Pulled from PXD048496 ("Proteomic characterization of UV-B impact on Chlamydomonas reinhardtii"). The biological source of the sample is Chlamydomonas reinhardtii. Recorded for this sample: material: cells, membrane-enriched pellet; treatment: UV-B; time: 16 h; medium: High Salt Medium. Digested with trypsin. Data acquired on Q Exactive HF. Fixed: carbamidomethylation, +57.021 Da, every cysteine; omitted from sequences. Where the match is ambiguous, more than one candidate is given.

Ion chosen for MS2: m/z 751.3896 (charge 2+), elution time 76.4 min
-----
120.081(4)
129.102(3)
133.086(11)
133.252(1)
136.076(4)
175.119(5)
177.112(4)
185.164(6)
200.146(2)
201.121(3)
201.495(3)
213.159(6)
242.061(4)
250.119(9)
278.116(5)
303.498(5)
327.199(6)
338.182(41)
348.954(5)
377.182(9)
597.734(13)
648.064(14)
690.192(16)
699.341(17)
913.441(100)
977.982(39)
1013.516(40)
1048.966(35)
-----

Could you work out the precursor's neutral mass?
Neutral mass = 2 × (m/z − 1.00728) = 1500.765 Da.

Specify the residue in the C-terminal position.
The residue is arginine (R).

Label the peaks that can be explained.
[(120.081, "F immonium"), (136.076, "Y immonium"), (175.119, "y1"), (185.164, "a2"), (213.159, "b2"), (327.199, "b3"), (338.182, "y2"), (377.182, "internal VNY"), (699.341, "y5"), (913.441, "y7")]

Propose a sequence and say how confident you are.
#1 LVNYVVDFVDYR	0.99

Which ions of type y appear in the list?
y1, y2, y5 and y7.